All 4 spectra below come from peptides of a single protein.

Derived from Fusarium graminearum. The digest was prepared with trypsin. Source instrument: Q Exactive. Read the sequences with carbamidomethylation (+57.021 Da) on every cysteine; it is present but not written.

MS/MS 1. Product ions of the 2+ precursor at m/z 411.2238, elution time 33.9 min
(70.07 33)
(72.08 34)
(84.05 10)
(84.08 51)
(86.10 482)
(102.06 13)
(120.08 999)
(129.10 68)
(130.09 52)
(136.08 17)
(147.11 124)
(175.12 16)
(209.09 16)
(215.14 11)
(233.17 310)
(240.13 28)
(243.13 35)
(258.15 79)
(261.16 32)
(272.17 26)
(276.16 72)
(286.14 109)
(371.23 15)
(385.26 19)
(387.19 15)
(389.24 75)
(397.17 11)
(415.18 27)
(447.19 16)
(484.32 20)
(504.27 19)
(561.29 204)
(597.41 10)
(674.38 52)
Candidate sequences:
  FLGDLEK - near certain, 99%
Peak assignments: 147.11 y_1; 276.16 y_2; 389.24 y_3; 504.27 y_4; 561.29 y_5; 674.38 y_6; 261.16 b_2; 129.10 y_1-18; 130.09 y_1-17; 258.15 y_2-18; 371.23 y_3-18; 233.17 a_2; 215.14 internal LE-28; 243.13 internal LE; 286.14 internal LGD; 415.18 internal GDLE; 84.05 imm E-18; 84.08 imm K-17; 86.10 imm L/I; 102.06 imm E; 120.08 imm F

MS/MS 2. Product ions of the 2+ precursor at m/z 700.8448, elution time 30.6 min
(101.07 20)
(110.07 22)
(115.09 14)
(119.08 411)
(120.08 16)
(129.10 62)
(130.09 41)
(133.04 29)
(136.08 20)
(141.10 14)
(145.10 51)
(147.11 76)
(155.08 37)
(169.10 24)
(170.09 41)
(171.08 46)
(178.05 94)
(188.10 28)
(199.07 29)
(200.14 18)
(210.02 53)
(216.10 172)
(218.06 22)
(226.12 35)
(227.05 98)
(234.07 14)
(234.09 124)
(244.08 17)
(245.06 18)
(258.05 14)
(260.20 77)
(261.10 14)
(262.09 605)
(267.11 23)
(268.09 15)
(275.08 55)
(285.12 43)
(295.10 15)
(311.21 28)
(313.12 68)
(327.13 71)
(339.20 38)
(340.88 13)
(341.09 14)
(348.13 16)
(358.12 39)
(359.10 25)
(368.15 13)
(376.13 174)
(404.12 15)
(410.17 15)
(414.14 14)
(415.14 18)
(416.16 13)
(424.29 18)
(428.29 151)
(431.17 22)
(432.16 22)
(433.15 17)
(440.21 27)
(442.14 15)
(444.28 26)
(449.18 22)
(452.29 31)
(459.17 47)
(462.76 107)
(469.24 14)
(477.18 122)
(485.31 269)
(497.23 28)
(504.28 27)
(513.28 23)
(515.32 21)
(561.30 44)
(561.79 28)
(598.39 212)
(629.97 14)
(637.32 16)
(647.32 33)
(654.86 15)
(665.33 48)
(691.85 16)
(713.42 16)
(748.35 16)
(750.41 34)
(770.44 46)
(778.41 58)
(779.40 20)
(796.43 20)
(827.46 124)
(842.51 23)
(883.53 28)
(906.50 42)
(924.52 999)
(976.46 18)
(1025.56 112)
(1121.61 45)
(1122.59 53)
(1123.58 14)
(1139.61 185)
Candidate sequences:
  TCNTPGGDIGPALK - near certain, 99%
Peak assignments: 147.11 y_1; 260.20 y_2; 428.29 y_4; 485.31 y_5; 598.39 y_6; 713.42 y_7; 770.44 y_8; 827.46 y_9; 924.52 y_10; 462.76 y_10^2; 1025.56 y_11; 513.28 y_11^2; 1139.61 y_12; 262.09 b_2; 376.13 b_3; 477.18 b_4; 129.10 y_1-18; 130.09 y_1-17; 906.50 y_10-18; 504.28 y_11-18^2; 1121.61 y_12-18; 1122.59 y_12-17; 561.30 y_12-18^2; 561.79 y_12-17^2; 244.08 b_2-18; 358.12 b_3-18; 359.10 b_3-17; 459.17 b_4-18; 234.09 a_2; 348.13 a_3; 449.18 a_4; 691.85 prec-18^2; 141.10 internal PA-28; 155.08 internal PG; 169.10 internal PA; 188.10 internal NT-28; 216.10 internal NT; 226.12 internal GPA; 275.08 internal CN; 327.13 internal PGGD; 339.20 internal IGPA; 497.23 internal PGGDIG; 133.04 imm C(cam)

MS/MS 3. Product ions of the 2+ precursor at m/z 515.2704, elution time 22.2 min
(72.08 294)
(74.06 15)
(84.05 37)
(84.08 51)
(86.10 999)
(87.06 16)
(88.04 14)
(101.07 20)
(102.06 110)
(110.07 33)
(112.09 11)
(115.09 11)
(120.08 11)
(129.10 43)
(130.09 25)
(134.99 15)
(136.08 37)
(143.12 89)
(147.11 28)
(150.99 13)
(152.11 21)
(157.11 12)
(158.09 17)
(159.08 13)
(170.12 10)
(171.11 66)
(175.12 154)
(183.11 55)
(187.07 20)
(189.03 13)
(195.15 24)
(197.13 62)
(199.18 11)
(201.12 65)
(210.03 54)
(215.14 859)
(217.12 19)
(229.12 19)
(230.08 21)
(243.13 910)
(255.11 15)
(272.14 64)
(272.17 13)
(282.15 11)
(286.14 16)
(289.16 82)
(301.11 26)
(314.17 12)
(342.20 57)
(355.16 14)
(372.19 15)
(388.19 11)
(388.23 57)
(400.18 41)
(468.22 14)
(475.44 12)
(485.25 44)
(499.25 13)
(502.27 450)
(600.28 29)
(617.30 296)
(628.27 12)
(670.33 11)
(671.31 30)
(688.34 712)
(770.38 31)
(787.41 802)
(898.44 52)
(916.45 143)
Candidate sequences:
  LEVADNVNR - near certain, 99%
Peak assignments: 175.12 y_1; 289.16 y_2; 388.23 y_3; 502.27 y_4; 617.30 y_5; 688.34 y_6; 787.41 y_7; 916.45 y_8; 243.13 b_2; 342.20 b_3; 157.11 y_1-18; 158.09 y_1-17; 272.14 y_2-17; 485.25 y_4-17; 600.28 y_5-17; 670.33 y_6-18; 671.31 y_6-17; 770.38 y_7-17; 898.44 y_8-18; 215.14 a_2; 143.12 internal VA-28; 159.08 internal AD-28; 171.11 internal VA; 187.07 internal AD; 201.12 internal EV-28; 229.12 internal EV; 230.08 internal DN; 286.14 internal VAD; 301.11 internal ADN; 400.18 internal VADN; 72.08 imm V; 84.05 imm E-18; 86.10 imm L/I; 87.06 imm N; 88.04 imm D; 102.06 imm E; 112.09 imm R-17

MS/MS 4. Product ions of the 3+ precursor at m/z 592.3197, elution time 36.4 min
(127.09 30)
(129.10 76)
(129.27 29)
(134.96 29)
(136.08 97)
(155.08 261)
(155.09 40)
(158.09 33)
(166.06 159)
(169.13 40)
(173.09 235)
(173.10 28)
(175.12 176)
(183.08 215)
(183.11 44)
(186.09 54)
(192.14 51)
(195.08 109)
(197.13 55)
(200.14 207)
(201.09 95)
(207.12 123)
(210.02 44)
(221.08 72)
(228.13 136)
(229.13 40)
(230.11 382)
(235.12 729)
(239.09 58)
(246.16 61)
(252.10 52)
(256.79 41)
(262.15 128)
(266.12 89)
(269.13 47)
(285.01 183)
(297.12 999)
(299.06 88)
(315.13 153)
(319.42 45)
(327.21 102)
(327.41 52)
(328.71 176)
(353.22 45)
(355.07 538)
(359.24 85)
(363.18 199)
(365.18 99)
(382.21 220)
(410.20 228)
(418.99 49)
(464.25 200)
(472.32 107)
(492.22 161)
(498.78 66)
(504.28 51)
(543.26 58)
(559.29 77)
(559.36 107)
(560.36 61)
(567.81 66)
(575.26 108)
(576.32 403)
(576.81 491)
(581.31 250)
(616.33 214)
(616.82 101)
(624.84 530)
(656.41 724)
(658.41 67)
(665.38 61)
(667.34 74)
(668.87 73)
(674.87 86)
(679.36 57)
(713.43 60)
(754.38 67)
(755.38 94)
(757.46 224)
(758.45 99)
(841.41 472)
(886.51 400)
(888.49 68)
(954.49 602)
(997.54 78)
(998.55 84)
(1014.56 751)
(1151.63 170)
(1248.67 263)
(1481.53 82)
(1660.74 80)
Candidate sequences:
  EANLVPHQETPSIIAR - near certain, 99%
Peak assignments: 175.12 y_1; 246.16 y_2; 359.24 y_3; 472.32 y_4; 559.36 y_5; 656.41 y_6; 328.71 y_6^2; 757.46 y_7; 886.51 y_8; 1014.56 y_9; 1151.63 y_10; 576.32 y_10^2; 1248.67 y_11; 624.84 y_11^2; 201.09 b_2; 315.13 b_3; 158.09 y_1-17; 229.13 y_2-17; 997.54 y_9-17; 498.78 y_9-18^2; 567.81 y_10-17^2; 616.33 y_11-17^2; 665.38 y_12-18^2; 183.08 b_2-18; 297.12 b_3-18; 410.20 b_4-18; 173.09 a_2; 169.13 internal VP-28; 186.09 internal AN; 197.13 internal VP; 200.14 internal NL-28; 207.12 internal PH-28; 228.13 internal NL; 235.12 internal PH; 266.12 internal HQ; 327.21 internal NLV; 363.18 internal PHQ; 492.22 internal PHQE; 576.81 y_10^2 M+1; 998.55 y_9-17 M+1

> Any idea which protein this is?
CTLH domain-containing protein (FUG_LOCUS477674, A0A2H3HS39, Gibberella zeae).

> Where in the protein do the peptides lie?
EANLVPHQETPSIIAR (54-69), TCNTPGGDIGPALK (117-130), FLGDLEK (146-152), LEVADNVNR (178-186).

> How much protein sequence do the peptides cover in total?
46 of its 253 residues (18%).